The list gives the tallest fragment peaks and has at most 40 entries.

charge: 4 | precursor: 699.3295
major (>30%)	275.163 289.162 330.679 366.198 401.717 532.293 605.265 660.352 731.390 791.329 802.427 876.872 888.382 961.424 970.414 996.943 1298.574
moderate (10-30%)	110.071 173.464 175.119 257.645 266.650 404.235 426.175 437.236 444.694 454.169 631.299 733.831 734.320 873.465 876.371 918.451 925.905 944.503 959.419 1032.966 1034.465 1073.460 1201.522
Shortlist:
  [+229.1629]-SSQQAAAAVSNDHPGANAPGESNN[+0.9840]NR [60%]
  [+229.1629]-SSQQAAAAVSNDHPGANAPGESN[+0.9840]NNR [25%]
  [+229.1629]-SSQQAAAAVSNDHPGANAPGESNNN[+0.9840]R [10%]
The doubt is over which residue is modified.
From protein: EDC4-like protein pdc1 beta-propeller domain-containing protein (CTHT_0007720, G0RYS4) | Protein's organism: Chaetomium thermophilum
Peak labels (best match): imm H = 110.071, y1 = 175.119, y2 = 289.162, b2 = 404.235, y8^2 = 444.694, int(SNDH) = 454.169, b3 = 532.293, y5 = 605.265, b4 = 660.352, b5 = 731.390, y7 = 791.329, b6 = 802.427, b7 = 873.465, y17^2 = 876.371, y17^2 iso1 = 876.872, y8 = 888.382, b17^2 = 918.451, y18^2 = 925.905, b8 = 944.503, y9 = 959.419, y19^2 = 961.424, y20^2 = 996.943, y10 = 1073.460, y12 = 1201.522, y13 = 1298.574

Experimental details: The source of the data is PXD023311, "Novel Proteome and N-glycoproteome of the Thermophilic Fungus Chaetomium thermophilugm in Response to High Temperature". Organism of origin: Thermochaetoides thermophila. The sample: strain: CGMCC 3.17990; material: mycelium; medium: CCM medium; time: 3 days growth; temperature: 30, 50 and 55 °C mixed in one TMT set; fraction: 4. Digestion protease: trypsin. The instrument was Q Exactive Plus, and the fragmentation method was HCD.